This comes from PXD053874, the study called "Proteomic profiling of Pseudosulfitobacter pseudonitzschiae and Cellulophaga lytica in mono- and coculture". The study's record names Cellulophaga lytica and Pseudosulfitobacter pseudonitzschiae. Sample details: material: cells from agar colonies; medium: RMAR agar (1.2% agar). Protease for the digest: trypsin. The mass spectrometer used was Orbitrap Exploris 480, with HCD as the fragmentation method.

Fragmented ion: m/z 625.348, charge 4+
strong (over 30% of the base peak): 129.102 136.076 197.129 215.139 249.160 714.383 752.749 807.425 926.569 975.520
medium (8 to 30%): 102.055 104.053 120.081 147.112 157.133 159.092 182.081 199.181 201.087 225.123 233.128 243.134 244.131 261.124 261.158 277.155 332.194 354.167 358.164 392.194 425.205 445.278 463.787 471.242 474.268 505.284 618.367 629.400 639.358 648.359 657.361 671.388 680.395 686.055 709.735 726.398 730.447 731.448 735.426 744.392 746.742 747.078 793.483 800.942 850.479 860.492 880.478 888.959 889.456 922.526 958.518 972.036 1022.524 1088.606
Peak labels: 147.112 is y1; 332.194 is y4; 445.278 is y5; 629.400 is y7; 730.447 is y8; 926.569 is y10; 463.787 is y10^2+; 671.388 is y14^2+; 735.426 is y15^2+; 800.942 is y16^2+; 850.479 is y17^2+; 972.036 is y19^2+; 648.359 is y19^3+; 686.055 is y20^3+; 709.735 is y21^3+; 752.749 is y22^3+; 243.134 is b2; 129.102 is y1-H2O; 225.123 is b2-H2O; 354.167 is b3-H2O; 425.205 is b4-H2O; 880.478 is b8-H2O; 102.055 is a1; 215.139 is a2; 104.053 is imm(M)
Best candidate: EIEAIDKVMQTGEKPVTAILGGAK, 0.99
Mods: none
Molecular formula: C109H188N28O36S
Share of listed intensity explained: 38%
Bond coverage: 14 of 23
Protein: Phosphoglycerate kinase (pgk, F0RHC6)
Location: 175-198
Measured neutral mass: 2497.363 Da
Order taken from the database: E1-I2, D6-K7, T11-K14, P15-V16, A18-I19, G21-A23
Probable co-eluting peptide: SINKDVSPIELSAYVLK, 3+, precursor 626.02. Ions: 657.361 is b6; 680.395 is y6; 744.392 is b7; 793.483 is y7; 922.526 is y8